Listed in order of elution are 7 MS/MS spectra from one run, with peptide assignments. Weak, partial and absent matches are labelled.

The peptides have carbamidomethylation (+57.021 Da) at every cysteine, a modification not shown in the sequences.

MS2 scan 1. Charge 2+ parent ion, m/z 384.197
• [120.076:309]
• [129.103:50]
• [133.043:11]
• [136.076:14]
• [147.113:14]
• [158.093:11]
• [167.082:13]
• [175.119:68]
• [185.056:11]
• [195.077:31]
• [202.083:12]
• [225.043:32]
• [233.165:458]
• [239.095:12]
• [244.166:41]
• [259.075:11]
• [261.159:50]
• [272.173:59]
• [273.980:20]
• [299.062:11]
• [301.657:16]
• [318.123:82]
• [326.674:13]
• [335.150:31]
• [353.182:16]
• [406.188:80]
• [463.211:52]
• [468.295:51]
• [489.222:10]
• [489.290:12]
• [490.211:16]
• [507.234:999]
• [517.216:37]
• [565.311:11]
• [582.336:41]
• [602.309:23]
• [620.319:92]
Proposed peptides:
- FLSGGMR - 50%
Ion assignments:
* 158.09 = y(1)-NH3
* 175.12 = y(1)
* 202.08 = SGG internal
* 233.17 = a(2)
* 261.16 = b(2)
* 301.66 = y(6)-H2O²⁺
* 489.22 = y(5)-H2O
* 490.21 = y(5)-NH3
* 507.23 = y(5)
* 602.31 = y(6)-H2O
* 620.32 = y(6)

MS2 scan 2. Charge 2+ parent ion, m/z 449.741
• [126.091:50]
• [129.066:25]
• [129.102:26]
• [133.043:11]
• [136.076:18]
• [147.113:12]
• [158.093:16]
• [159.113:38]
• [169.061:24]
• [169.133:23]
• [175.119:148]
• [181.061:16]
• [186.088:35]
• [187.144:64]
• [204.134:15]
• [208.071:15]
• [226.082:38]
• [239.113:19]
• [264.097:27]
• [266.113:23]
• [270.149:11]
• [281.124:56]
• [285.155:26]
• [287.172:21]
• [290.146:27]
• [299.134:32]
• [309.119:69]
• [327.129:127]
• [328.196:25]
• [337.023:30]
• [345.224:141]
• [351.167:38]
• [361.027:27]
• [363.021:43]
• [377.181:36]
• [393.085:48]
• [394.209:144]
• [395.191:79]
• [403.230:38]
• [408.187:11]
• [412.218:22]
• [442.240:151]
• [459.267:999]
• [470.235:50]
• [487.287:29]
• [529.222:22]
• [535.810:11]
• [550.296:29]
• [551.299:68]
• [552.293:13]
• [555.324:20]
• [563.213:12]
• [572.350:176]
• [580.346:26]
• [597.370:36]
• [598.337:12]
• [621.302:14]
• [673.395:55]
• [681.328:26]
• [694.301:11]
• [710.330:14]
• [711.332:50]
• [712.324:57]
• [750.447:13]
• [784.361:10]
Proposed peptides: none found

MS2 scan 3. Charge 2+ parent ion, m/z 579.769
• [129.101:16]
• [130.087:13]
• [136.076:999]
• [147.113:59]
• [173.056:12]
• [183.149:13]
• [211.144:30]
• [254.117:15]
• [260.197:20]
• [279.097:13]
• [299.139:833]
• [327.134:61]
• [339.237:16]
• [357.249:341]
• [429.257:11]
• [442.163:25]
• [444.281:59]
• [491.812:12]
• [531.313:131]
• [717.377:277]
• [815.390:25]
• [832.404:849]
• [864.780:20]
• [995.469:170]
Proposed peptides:
- YYKESEDPK - 40%
Ion assignments:
* 129.10 = y(1)-H2O
* 130.09 = y(1)-NH3
* 136.08 = Imm-Y
* 147.11 = y(1)
* 299.14 = a(2)
* 327.13 = b(2)
* 815.39 = y(7)-NH3
* 832.40 = y(7)
* 995.47 = y(8)

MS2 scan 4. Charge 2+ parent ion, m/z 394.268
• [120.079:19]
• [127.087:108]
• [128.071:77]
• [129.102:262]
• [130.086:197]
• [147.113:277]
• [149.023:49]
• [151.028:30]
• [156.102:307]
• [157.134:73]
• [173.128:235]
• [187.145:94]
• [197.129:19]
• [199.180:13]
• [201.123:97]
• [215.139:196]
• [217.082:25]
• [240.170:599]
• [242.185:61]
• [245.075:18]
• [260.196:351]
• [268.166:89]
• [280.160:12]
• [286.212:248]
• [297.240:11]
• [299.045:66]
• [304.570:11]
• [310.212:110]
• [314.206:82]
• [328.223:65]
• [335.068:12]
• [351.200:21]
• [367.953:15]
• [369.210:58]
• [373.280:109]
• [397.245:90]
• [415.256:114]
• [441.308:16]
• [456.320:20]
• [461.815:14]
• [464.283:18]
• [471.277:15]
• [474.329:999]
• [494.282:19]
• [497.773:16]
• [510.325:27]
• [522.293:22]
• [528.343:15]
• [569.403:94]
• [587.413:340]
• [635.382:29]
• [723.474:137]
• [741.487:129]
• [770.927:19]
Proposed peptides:
- LTVTIIK - 35%
- LTVTLIK - 35%
These differ only by I and L, which have the same mass.
Ion assignments, taking the likeliest candidate:
* 129.10 = y(1)-H2O
* 130.09 = y(1)-NH3
* 147.11 = y(1)
* 173.13 = TV-CO internal
* 187.15 = a(2)
* 197.13 = b(2)-H2O
* 201.12 = TV internal
* 215.14 = b(2)
* 242.19 = y(2)-H2O
* 260.20 = y(2)
* 286.21 = a(3)
* 310.21 = TII-H2O internal
* 314.21 = b(3)
* 328.22 = TII internal
* 373.28 = y(3)
* 397.25 = b(4)-H2O
* 415.26 = b(4)
* 456.32 = y(4)-H2O
* 474.33 = y(4)
* 510.33 = b(5)-H2O
* 528.34 = b(5)

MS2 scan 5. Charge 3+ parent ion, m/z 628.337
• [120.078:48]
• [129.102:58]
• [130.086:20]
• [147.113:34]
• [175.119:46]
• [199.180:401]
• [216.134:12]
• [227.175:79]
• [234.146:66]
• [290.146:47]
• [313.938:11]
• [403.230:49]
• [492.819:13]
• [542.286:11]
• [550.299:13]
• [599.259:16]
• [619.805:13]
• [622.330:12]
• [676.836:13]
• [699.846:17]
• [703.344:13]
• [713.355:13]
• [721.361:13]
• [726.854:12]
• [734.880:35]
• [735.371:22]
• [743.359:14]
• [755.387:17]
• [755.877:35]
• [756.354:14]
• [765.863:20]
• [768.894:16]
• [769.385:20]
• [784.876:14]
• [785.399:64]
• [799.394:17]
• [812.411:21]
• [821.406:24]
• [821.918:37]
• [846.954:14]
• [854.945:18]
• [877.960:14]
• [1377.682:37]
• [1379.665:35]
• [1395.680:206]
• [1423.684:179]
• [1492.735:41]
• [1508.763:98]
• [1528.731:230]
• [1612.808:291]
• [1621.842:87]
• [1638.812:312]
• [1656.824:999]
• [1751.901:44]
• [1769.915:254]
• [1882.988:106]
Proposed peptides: no peptide assigned

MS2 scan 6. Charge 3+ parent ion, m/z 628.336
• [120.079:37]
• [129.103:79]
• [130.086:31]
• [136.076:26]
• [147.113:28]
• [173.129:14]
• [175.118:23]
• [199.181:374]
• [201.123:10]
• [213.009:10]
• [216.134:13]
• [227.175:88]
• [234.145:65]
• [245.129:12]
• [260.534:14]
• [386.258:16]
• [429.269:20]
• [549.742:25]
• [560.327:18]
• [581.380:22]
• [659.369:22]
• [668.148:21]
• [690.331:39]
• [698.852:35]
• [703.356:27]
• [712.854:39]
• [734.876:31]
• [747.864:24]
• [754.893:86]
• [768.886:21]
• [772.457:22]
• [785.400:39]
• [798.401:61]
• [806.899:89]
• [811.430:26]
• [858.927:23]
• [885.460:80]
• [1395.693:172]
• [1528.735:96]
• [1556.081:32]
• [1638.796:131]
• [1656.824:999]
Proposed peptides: unassigned

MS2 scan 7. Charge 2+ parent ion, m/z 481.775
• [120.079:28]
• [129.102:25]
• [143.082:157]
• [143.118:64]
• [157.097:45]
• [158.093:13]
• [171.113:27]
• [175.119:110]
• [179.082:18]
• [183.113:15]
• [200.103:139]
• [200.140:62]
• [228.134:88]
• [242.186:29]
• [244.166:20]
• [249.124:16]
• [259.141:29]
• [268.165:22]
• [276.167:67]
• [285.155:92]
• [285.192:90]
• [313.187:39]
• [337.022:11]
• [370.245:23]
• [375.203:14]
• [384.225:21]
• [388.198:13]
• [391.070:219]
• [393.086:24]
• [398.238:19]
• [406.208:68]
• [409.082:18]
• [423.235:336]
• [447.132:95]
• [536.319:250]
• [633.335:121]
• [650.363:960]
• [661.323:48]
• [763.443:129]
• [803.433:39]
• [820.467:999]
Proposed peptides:
- AAGLFGLSAR - 80%
Ion assignments:
* 120.08 = Imm-F
* 143.08 = b(2)
* 143.12 = GL-CO internal
* 158.09 = y(1)-NH3
* 171.11 = GL internal
* 175.12 = y(1)
* 200.10 = b(3)
* 285.19 = a(4)
* 313.19 = b(4)
* 375.20 = GLFG internal
* 633.34 = y(6)-NH3
* 650.36 = y(6)
* 763.44 = y(7)
* 820.47 = y(8)

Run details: Proteins were cut into peptides with trypsin. Instrument = Q Exactive.